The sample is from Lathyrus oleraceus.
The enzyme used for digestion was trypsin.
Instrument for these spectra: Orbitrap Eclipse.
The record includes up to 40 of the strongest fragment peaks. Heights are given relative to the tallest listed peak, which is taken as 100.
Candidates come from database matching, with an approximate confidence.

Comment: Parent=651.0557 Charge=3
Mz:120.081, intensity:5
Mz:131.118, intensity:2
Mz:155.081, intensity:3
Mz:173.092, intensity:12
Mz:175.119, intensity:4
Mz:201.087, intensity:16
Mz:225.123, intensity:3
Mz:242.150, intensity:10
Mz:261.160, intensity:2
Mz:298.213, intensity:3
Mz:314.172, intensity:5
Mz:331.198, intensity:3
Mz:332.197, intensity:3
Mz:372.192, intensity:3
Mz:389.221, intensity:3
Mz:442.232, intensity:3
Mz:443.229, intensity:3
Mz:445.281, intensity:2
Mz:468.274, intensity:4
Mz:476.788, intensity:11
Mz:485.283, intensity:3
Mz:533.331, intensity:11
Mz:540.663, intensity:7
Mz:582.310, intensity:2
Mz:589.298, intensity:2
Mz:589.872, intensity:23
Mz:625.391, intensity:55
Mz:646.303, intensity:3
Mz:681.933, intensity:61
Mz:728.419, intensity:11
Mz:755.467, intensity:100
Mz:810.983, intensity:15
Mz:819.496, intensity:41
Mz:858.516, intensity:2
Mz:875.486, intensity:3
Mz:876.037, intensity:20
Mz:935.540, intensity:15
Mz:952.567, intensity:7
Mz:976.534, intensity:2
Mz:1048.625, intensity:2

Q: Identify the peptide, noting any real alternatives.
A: {"AELQFLALLPTLRPNVR": 0.99}

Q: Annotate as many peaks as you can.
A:
ion	m/z
y13 2+	755.467
y12 2+	681.933
y11 2+	625.391
y14 2+	819.496
y10 2+	589.872
y15 2+	876.037
b2	201.087
y8-NH3	935.540
y14-NH3 2+	810.983
a2	173.092
y8 2+	476.788
y9 2+	533.331
internal LQ	242.150
y8	952.567
b3	314.172
F immonium	120.081
y1	175.119
y8-NH3 2+	468.274
internal FLA	332.197
internal LQF	389.221
b4	442.232
internal LAL	298.213
y4	485.283
b5	589.298
y9-NH3	1048.625
internal FL	261.160
internal FLAL	445.281

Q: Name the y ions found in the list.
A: y1, y4, y8, y9, y10, y11, y12, y13, y14 and y15.